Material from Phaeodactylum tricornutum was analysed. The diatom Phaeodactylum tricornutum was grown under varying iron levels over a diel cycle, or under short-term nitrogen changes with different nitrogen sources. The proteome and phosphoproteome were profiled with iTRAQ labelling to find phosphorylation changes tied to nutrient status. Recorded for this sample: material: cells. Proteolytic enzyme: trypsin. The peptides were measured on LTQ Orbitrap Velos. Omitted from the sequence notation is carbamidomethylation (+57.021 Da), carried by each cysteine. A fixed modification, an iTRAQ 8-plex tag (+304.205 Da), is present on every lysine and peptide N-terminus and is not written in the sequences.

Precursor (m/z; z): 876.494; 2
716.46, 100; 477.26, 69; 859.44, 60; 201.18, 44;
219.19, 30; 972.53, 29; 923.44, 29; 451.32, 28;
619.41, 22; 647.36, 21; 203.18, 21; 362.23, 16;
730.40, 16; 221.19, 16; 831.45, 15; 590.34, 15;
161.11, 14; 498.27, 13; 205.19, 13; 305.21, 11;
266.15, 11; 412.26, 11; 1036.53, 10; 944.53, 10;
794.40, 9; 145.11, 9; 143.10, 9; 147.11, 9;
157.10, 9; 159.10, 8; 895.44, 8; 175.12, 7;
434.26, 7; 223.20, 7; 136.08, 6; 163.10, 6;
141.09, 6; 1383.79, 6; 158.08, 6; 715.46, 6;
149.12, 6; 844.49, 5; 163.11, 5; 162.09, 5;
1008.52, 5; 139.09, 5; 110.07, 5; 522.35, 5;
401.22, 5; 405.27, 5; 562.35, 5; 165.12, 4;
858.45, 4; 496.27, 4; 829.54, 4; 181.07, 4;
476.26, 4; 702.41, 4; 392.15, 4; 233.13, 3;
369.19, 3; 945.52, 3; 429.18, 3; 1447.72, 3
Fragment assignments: 266.15 [internal PPA]; 305.21 [cleaved tag]; 362.23 [b1]; 451.32 [y1]; 477.26 [b2]; 522.35 [y2]; 562.35 [a3]; 590.34 [b3]; 619.41 [y3]; 647.36 [b4]; 716.46 [y4]; 730.40 [b5-CH4SO]; 794.40 [b5]; 829.54 [y5]; 844.49 [precursor-CH4SO^2]; 859.44 [b6-CH4SO]; 895.44 [a6]; 923.44 [b6]; 972.53 [b7-CH4SO]; 1008.52 [a7]; 1036.53 [b7]
Rank 1: GDLGM[Oxidation]EIPPAK (secure)
Formula: C63[13C]14H130N18[15N]2O23S; Theoretical neutral mass: 1750.9749 Da; Intensity explained: 57%; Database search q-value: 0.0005; Protein match: Pyruvate kinase (PK3, Q2TSW8); Observed mass: 1750.973 Da; Stretches of unproven order: none